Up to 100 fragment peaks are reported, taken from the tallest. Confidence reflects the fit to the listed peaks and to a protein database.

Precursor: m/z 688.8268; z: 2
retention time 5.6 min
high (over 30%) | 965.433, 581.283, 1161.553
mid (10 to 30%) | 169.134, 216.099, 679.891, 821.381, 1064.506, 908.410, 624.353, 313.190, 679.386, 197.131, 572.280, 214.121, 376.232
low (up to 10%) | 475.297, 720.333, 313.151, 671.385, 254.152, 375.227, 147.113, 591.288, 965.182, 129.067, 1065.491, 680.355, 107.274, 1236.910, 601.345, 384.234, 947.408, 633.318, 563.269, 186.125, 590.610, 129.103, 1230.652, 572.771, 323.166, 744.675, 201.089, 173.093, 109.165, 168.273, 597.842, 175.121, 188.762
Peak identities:
175.121  y1 +R
591.288  y5
720.333  y6 +E
821.381  y7 +T
908.410  y8 +S
965.433  y9 +G
1064.506  y10 +V
1161.553  y11 +P
581.283  y11^2
216.099  b2 +TN
313.151  b3 +P
572.280  y11-H2O^2
572.771  y11-NH3^2
169.134  int(PV-CO)
197.131  int(PV)
254.152  int(PVG)
ID: TNPVGSTESNSQR (confidence 0.99)
Theoretical neutral mass: 1375.6328 Da | Mass error: +4.5 ppm | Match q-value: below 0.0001 | Source protein: N-acetylmuramoyl-L-alanine amidase LytC (DEACI_1688, A0A8S0X7F6) | Location: 670-682 | Organism: Acididesulfobacillus acetoxydans

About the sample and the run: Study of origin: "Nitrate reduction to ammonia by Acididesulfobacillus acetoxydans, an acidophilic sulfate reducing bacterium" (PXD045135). The sample material stems from Acididesulfobacillus acetoxydans. Conditions of this sample: strain: DSM 29876; material: cells; medium: anoxic basal medium with glycerol and yeast extract; time: mid-exponential phase; treatment: nitrate as electron acceptor (20 mM nitrate). Digestion was done with trypsin. The peptide ions were fragmented by HCD; the mass spectrometer was Orbitrap Exploris 480.